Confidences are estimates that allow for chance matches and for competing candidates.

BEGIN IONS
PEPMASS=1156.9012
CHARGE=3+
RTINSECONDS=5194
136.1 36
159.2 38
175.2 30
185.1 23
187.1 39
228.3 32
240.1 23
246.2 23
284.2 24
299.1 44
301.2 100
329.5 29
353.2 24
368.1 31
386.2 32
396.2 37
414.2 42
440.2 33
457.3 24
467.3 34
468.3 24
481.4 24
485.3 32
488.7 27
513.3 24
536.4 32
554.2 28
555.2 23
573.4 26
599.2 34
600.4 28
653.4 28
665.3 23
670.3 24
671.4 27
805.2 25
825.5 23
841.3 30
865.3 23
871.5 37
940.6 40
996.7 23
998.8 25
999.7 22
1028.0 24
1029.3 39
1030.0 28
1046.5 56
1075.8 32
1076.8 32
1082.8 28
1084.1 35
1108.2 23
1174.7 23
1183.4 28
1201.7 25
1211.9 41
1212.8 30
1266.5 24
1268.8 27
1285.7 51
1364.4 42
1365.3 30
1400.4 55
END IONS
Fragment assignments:
136.1,imm. Y
159.2,a2
175.2,y1
187.1,b2
228.3,y2-H2O
246.2,y2
284.2,b3-NH3
301.2,b3
329.5,y6++
414.2,b4
457.3,a5
467.3,b5-H2O
485.3,b5
554.2,b6-H2O
653.4,b7-H2O
671.4,b7
871.5,y8
1029.3,y21++
1084.1,b24++
1183.4,y25++
1201.7,y12
1211.9,y26++
1364.4,y29++
Putative IDs:
* SVNLASVASAFGGGGHPHAAGYSATGSADDVVQALAR	0.90
Mods: none
Elemental formula: C148H230N46O51
Theoretical neutral mass: 3467.6818 Da
Precursor mass error: -0.0 ppm
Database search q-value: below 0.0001
Precursor neutral mass: 3467.682 Da

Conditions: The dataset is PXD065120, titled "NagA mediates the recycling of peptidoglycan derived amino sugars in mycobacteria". Sample source (organism): Mycolicibacterium smegmatis. Sample conditions: material: whole cells; medium: Middlebrook 7H9; time: mid-exponential phase (OD600 0.8); genotype: wild type. Enzyme: trypsin. MS/MS acquired on Orbitrap Fusion. Low-resolution MS/MS; allow 0.5 m/z on fragment masses.